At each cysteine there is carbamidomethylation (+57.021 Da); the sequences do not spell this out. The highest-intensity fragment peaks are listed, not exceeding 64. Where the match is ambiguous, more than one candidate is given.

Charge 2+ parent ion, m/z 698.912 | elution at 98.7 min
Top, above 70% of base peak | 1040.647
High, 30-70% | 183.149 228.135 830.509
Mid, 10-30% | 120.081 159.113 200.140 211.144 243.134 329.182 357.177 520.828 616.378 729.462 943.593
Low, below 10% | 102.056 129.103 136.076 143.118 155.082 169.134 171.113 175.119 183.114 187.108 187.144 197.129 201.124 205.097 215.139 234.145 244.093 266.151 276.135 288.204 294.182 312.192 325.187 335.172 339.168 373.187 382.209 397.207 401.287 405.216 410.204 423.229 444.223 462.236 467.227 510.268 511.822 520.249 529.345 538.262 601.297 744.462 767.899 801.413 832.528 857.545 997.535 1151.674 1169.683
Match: GGLEPITISQIIR (confidence 0.99)
Modifications: none | Chemical formula: C62H109N17O19 | Monoisotopic mass: 1395.8086 Da | Matched intensity: 75% | Bond coverage: 10 of 12 | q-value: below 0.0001 | Protein's organism: Paracoccus denitrificans | Order not shown by the fragments: G1-L3
Annotated peaks: 102.06 -> immonium E, 143.12 -> int GL-CO, 171.11 -> int GL, 175.12 -> y1, 183.11 -> int IS-H2O, 183.15 -> int PI-CO, 187.14 -> int IT-CO, 197.13 -> int IT-H2O, 200.14 -> a3, 201.12 -> int IS, 211.14 -> int PI, 215.14 -> int IT, 228.14 -> b3, 243.13 -> int LE, 288.20 -> y2, 294.18 -> int PIT-H2O, 312.19 -> int PIT, 329.18 -> a4, 339.17 -> b4-H2O, 357.18 -> b4, 401.29 -> y3, 511.82 -> y9-H2O++, 520.83 -> y9++, 529.35 -> y4, 616.38 -> y5, 729.46 -> y6, 830.51 -> y7, 943.59 -> y8, 1040.65 -> y9, 1151.67 -> y10-H2O, 1169.68 -> y10
Likely co-fragmented peptide: SVFGAVPGPTGGAPVSIGFYSK/3 at m/z 699.03, with 187.11 -> b2, 234.15 -> y2, 397.21 -> y3, 462.24 -> b5, 601.30 -> y5, 801.41 -> y7, 997.54 -> y9

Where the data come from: Sample source (organism): Paracoccus denitrificans PD1222. The sample: strain: PD1222; material: cells; time: mid-exponential phase; extract: SDS lysate, tryptic peptides (SP3). Protein cleavage by trypsin. The spectra were recorded on Q Exactive.